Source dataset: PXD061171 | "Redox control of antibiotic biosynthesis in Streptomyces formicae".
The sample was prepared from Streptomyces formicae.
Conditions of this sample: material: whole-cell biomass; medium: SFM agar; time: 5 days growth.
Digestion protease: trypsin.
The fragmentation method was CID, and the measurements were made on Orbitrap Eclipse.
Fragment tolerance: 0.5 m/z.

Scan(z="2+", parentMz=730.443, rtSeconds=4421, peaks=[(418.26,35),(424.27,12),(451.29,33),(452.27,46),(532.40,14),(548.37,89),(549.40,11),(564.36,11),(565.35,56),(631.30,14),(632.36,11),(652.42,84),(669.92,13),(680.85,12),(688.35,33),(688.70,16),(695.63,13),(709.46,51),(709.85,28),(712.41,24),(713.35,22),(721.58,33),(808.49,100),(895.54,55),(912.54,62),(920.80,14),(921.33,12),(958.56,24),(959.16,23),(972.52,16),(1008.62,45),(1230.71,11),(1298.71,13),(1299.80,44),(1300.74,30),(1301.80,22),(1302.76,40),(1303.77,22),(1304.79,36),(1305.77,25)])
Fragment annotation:
808.49 → y4
548.37 → y2
652.42 → b3
912.54 → b5
565.35 → b2
895.54 → y5
452.27 → b1
1008.62 → y6
451.29 → y1
721.58 → parent-H2O^2
424.27 → a1
549.40 → y2 M+1
Candidate: [+304.2071]-FLSPYPK[+304.2071] (99%)
Modifications: a TMTpro tag on the N-terminus and a TMTpro tag on K7
Monoisotopic mass: 1458.8732 Da
From protein: Uncharacterized protein (KY5_1815c, A0A291Q5S4)
Residues: 35-41
Species: Streptomyces formicae
Observed mass: 1458.871 Da